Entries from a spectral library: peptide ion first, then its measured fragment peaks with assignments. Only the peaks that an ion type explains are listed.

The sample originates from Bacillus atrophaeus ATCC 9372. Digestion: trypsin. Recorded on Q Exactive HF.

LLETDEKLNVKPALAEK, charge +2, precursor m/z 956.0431
199.181	278	a2
227.175	294	b2
258.145	161	y2-H2O
276.156	100	y2
347.189	201	y3
356.216	138	b3
457.269	99	b4
460.278	202	y4
572.287	131	b5
628.365	999	y6
727.926	102	y13^2+
756.461	266	y7
778.436	220	y14^2+
829.421	121	b7
842.956	207	y15^2+
855.529	191	y8
882.994	106	b16^2+
899.508	131	y16^2+
942.510	251	b8
947.044	198	parent-H2O^2+
947.534	373	parent-NH3^2+
969.566	500	y9
1056.552	109	b9
1082.651	544	y10
1155.620	353	b10
1210.754	299	y11
1283.711	180	b11
Conf.: almost certain

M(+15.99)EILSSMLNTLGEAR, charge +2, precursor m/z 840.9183
173.128	104	LS-CO internal
175.119	242	y1
187.144	67	TL-CO internal
197.129	64	TL-H2O internal
199.180	122	IL-CO internal
201.123	107	LS internal
213.086	93	b2-CH4SO
215.138	102	TL internal
227.175	108	IL internal
246.156	165	y2
249.089	143	a2
258.108	98	GEA internal
259.073	62	b2-H2O
277.085	475	b2
326.171	185	b3-CH4SO
362.174	79	a3
372.163	63	b3-H2O
390.168	999	b3
432.218	144	y4
503.253	85	b4
545.308	71	y5
646.346	86	y6
760.396	228	y7
856.447	71	y8-NH3
873.476	294	y8
1004.514	224	y9
1091.553	383	y10
1160.585	80	y11-H2O
1178.581	842	y11
1291.671	722	y12
1404.742	179	y13
Conf.: almost certain

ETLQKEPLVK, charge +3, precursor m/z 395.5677
84.045	248	imm E-H2O
84.081	302	imm K-NH3
86.097	999	imm L/I
101.071	80	imm Q
102.055	253	a1
129.102	401	y1-H2O
130.086	169	y1-NH3
147.112	342	y1
183.149	93	PL-CO internal
211.144	193	PL internal
213.086	63	b2-H2O
228.170	35	y2-H2O
228.662	88	y4^2+
240.133	201	KE-H2O internal
242.149	105	LQ internal
246.181	243	y2
258.144	53	KE internal
310.212	74	PLV internal
326.171	67	b3-H2O
343.196	58	TLQ internal
357.230	40	y6^2+
359.263	71	y3
365.197	29	b6^2+
386.204	29	QKE internal
412.253	108	y7-H2O^2+
412.749	131	y7-NH3^2+
454.228	35	b4-H2O
456.318	351	y4
567.349	100	y5-H2O
585.353	27	y5
711.363	50	b6-H2O
713.452	43	y6
Conf.: almost certain

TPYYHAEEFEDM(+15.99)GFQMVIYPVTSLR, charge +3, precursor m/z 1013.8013
260.105	40	QM internal
263.069	40	DM(+15.99) internal
276.132	40	FQ internal
320.089	43	DM(+15.99)G internal
333.154	37	GFQ internal
336.704	53	y6^2+
359.171	84	QMV internal
375.234	37	y3
418.234	39	y7^2+
476.280	77	y4
575.349	34	y5
655.366	38	y6-NH3
662.290	43	b5
672.403	760	y6
691.780	95	b11^2+
733.325	57	b6
761.325	51	PYYHAE internal
765.295	60	b12^2+
784.799	74	b13-H2O^2+
793.805	99	b13^2+
835.468	869	y7
858.329	50	b14-H2O^2+
862.370	97	b7
867.340	59	b14^2+
922.375	57	b15-H2O^2+
931.361	144	b15^2+
948.550	999	y8
987.873	40	b16-H2O^2+
991.410	142	b8
996.886	87	b16^2+
1037.431	47	b17-H2O^2+
1047.619	571	y9
1138.487	131	b9
1178.659	416	y10
1267.522	114	b10
1289.701	72	y11-NH3
1306.720	270	y11
1382.557	122	b11
1529.563	47	b12
1568.581	37	b13-H2O
1586.597	58	b13
1733.675	70	b14
Conf.: almost certain